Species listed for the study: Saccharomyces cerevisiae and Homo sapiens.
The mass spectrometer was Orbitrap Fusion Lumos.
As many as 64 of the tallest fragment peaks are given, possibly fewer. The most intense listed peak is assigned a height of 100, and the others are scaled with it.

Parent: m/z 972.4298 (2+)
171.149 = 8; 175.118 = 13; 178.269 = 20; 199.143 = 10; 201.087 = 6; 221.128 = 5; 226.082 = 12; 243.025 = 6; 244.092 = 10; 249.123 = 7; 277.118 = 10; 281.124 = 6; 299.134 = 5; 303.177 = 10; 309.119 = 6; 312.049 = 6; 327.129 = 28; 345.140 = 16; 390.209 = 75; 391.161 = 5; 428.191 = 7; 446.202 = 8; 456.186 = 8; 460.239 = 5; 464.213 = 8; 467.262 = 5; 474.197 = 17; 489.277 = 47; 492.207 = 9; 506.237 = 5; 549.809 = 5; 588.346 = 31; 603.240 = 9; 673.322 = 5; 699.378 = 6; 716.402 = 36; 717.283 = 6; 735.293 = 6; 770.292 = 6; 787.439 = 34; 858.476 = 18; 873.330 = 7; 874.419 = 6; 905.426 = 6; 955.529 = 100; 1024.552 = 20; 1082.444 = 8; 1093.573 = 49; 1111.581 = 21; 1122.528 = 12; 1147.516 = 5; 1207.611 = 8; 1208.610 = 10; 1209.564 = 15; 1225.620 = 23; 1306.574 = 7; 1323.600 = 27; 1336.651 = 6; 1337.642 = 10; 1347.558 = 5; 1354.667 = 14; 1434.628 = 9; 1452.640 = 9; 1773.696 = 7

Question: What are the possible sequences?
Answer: ENTFENSS(+79.97)PAAQVVSQR
Est. probability: 99%
Also possible: none

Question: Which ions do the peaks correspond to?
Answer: 175.118 y1, 303.177 y2, 390.209 y3, 489.277 y4, 588.346 y5, 716.402 y6, 787.439 y7, 858.476 y8, 955.529 y9, 1122.528 y10, 1209.564 y11, 1323.600 y12, 1452.640 y13, 244.092 b2, 345.140 b3, 492.207 b4, 735.293 b6, 699.378 y6-NH3, 1024.552 y10-H3PO4, 1111.581 y11-H3PO4, 1225.620 y12-H3PO4, 1306.574 y12-NH3, 1354.667 y13-H3PO4, 1434.628 y13-H2O, 226.082 b2-H2O, 327.129 b3-H2O, 474.197 b4-H2O, 603.240 b5-H2O, 717.283 b6-H2O, 464.213 a4, 171.149 VV-CO internal, 199.143 VV internal, 221.128 TF-CO internal, 249.123 TF internal, 277.118 FE internal, 391.161 FEN internal, 467.262 PAAQV internal

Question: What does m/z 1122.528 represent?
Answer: m/z 1122.528, ion y10, the last 10 residues (SPAAQVVSQR), charge 1+.

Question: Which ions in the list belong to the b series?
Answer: b2, b3, b4 and b6.

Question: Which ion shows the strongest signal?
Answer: m/z: 955.529 | Ion: y9 | Description: the last 9 residues (PAAQVVSQR), charge 1+